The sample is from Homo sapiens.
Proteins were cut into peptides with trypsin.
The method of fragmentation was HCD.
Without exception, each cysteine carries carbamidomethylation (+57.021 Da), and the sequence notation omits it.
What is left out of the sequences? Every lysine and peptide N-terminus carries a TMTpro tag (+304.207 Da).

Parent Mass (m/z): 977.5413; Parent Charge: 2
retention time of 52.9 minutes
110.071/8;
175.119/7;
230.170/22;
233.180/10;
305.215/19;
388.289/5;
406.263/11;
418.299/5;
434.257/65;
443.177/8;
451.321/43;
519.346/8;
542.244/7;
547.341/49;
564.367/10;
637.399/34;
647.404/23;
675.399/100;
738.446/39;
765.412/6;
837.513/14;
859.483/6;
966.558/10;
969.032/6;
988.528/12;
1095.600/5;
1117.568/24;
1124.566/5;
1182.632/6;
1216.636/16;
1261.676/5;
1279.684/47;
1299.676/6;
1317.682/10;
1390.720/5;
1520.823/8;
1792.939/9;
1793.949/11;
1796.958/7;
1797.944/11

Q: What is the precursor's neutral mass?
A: The m/z less the proton mass (1.00728), all multiplied by 2, is 1953.068 Da.

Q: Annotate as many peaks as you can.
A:
ion	m/z
y1	451.321
y2	637.399
y3	738.446
y4	837.513
y5	966.558
y6	1095.600
y7	1182.632
y8	1279.684
y10	1520.823
b1	434.257
b2	547.341
b3	675.399
b5	859.483
b6	988.528
b7	1117.568
b8	1216.636
b9	1317.682
y8-H2O	1261.676
y9-NH3	1390.720
b9-H2O	1299.676
a1	406.263
a2	519.346
a3	647.404
precursor-NH3++	969.032
int. PSEE	443.177
int. PSEEV	542.244
intact tag	305.215

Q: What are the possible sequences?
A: {"ELQPSEEVTWK": "almost certain"}

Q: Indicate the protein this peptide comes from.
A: NADH dehydrogenase [ubiquinone] 1 beta subcomplex subunit 1 (NDUFB1, O75438), residues 48 to 58.

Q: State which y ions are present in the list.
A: y1, y2, y3, y4, y5, y6, y7, y8 and y10.

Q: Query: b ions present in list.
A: b1, b2, b3, b5, b6, b7, b8 and b9.

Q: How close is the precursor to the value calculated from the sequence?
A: The error is -1.2 ppm, given a calculated m/z of 977.5425.